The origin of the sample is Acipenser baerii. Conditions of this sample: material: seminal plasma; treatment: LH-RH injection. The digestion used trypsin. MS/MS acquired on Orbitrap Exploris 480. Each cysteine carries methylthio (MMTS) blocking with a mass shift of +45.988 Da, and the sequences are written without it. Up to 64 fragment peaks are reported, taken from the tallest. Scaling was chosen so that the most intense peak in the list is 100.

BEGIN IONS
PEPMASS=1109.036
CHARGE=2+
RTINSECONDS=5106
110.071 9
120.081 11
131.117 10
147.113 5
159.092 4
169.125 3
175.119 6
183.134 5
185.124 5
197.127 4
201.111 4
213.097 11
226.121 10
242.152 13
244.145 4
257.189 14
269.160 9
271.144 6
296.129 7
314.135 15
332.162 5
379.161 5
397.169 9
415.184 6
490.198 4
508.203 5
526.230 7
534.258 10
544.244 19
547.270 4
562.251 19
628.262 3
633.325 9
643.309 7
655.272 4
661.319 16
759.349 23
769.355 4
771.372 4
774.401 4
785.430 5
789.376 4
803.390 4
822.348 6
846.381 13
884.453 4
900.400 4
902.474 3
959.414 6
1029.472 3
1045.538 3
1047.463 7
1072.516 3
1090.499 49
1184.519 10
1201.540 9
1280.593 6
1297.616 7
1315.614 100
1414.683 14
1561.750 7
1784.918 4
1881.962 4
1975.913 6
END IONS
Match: IQPDTTFVPQPFSPDMFHL, firm
Elemental formula: C104H149N23O29S | Monoisotopic mass: 2216.0612 Da | Backbone bonds with an ion: 9 of 18 | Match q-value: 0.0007 | Observed mass: 2216.057 Da | Termini: one end was not made by the enzyme | Stretches of unproven order: I1-Q2, P3-T6, P9-Q10, P11-F12, P14-D15, M16-F17, H18-L19
Assignments:
m/z 1315.614: y11+
m/z 1090.499: y9+
m/z 759.349: y6+
m/z 562.251: int(PDTTF)
m/z 544.244: int(PFSPD)
m/z 661.319: int(PDTTFV)
m/z 314.135: int(PDT)
m/z 1414.683: y12+
m/z 242.152: b2+
m/z 846.381: y7+
m/z 120.081: F immonium
m/z 226.121: int(QP)
m/z 1201.540: y10-NH3+
m/z 269.160: y2+
m/z 110.071: H immonium
m/z 1297.616: y11-H2O+
m/z 1561.750: y13+
m/z 415.184: int(PDTT)
m/z 1975.913: y17+
m/z 332.162: int(PFS)
m/z 197.127: int(VP)
m/z 884.453: b8-H2O+
m/z 803.390: b7+
m/z 547.270: y4+
m/z 902.474: b8+